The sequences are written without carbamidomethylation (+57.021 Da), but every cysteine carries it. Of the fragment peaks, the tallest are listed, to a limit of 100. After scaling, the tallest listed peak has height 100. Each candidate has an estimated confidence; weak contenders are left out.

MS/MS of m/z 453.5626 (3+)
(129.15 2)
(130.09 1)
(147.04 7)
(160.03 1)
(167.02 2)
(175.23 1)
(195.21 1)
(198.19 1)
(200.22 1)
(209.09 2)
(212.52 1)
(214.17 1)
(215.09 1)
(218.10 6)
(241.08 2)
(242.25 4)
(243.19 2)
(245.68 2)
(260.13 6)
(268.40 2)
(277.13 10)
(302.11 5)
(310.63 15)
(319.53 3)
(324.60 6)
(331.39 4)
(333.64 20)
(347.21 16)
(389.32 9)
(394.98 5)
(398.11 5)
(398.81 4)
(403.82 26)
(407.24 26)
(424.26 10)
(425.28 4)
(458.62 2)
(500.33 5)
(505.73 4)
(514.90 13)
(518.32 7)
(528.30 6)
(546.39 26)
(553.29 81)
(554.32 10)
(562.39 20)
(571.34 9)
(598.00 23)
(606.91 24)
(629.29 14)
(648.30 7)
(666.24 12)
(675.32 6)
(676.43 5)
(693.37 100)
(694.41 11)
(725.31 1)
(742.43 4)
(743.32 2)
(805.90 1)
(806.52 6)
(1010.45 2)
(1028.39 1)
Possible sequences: {"HASQELM[Oxidation]NTIAK": "99%"}
Calculated mass: 1357.6660 Da
Precursor mass error: -0.0 ppm
Bonds covered: 8 of 11
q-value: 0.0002
Source protein: Methyl-accepting chemotaxis protein McpC (mcpC, P54576)
Protein positions: 641-652
Order not fixed by the main ion series: H1-A2, S3-Q4, N8-T9
Marked peaks: y(1)+ = 147.04, b(2)+ = 209.09, y(2)+ = 218.10, b(5)++ = 277.13, y(3)+ = 331.39, b(6)++ = 333.64, y(6)++ = 347.21, y(7)++ = 403.82, b(7)++ or b(4)-NH3+ = 407.24, b(4)+ = 424.26, b(4)+ isotope = 425.28, b(9)-H2O++ = 505.73, b(9)++ = 514.90, y(5)-H2O+ = 528.30, y(5)+ = 546.39, b(5)+ = 553.29, b(5)+ isotope = 554.32, b(10)-H2O++ = 562.39, b(10)++ = 571.34, b(11)-H2O++ = 598.00, b(11)++ = 606.91, b(6)-H2O+ = 648.30, b(6)+ = 666.24, y(6)+ = 693.37, y(6)+ isotope = 694.41, y(7)+ = 806.52

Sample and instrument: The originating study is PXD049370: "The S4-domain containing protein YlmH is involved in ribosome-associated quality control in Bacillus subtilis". The sample is from Bacillus subtilis subsp. subtilis str. 168. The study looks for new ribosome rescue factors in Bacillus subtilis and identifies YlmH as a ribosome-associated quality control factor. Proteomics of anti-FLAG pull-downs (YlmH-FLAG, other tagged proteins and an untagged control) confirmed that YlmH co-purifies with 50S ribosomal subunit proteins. Sample conditions: strain: 168; material: cells; medium: LB; extract: anti-FLAG affinity pull-down, in-gel tryptic digest. Proteins were cut into peptides with trypsin. MS instrument: Q Exactive Plus. Low-resolution MS/MS; allow 0.5 m/z on fragment masses.